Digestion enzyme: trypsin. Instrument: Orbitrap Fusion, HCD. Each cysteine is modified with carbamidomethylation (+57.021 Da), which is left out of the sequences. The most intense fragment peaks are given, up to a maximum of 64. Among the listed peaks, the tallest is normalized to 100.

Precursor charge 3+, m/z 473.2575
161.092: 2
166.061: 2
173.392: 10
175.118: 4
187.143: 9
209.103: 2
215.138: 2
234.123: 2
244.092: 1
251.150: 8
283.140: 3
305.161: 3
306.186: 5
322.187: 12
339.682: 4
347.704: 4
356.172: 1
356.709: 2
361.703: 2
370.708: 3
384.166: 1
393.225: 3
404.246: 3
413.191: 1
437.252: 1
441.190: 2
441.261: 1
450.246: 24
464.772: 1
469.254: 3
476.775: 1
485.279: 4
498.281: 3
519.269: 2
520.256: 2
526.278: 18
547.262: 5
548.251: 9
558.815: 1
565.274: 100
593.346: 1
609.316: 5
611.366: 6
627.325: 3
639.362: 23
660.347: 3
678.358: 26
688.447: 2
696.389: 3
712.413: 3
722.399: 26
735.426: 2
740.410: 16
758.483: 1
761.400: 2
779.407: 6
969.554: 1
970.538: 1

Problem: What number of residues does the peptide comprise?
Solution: A total of 13 residues.

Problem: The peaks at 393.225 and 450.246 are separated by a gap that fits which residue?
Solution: Difference 57.021, in line with glycine (G) (residue mass 57.021).

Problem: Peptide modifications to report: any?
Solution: Yes. Mods: deamidation on N9.

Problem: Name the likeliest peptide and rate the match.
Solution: LHAFGITLN[+0.9840]GAFR
Estimated confidence: 99%
Also possible: none

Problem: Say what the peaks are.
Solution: y1 (175.12), y3 (393.23), y4 (450.25), y5 (565.27), y5^2 (283.14), y6 (678.36), y6^2 (339.68), y7 (779.41), b2 (251.15), b3 (322.19), b4 (469.25), b5 (526.28), b6 (639.36), b7 (740.41), b7^2 (370.71), y2-NH3 (305.16), y5-NH3 (548.25), y7-H2O (761.40), b7-H2O (722.40), b7-H2O^2 (361.70), a4 (441.26), a5 (498.28), a6 (611.37), a7 (712.41), int IT-CO (187.14), int HA (209.10), int IT (215.14), int N[+0.9840]GA (244.09), int HAF (356.17), int HAFG (413.19)

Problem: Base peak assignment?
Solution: m/z 565.274 = y5; the last 5 residues (NGAFR), charge 1+.

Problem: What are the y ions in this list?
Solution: y1, y3, y4, y5, y6 and y7.

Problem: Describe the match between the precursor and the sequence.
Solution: Expected m/z 473.2577; deviation -0.5 ppm.

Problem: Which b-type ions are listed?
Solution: b2, b3, b4, b5, b6 and b7.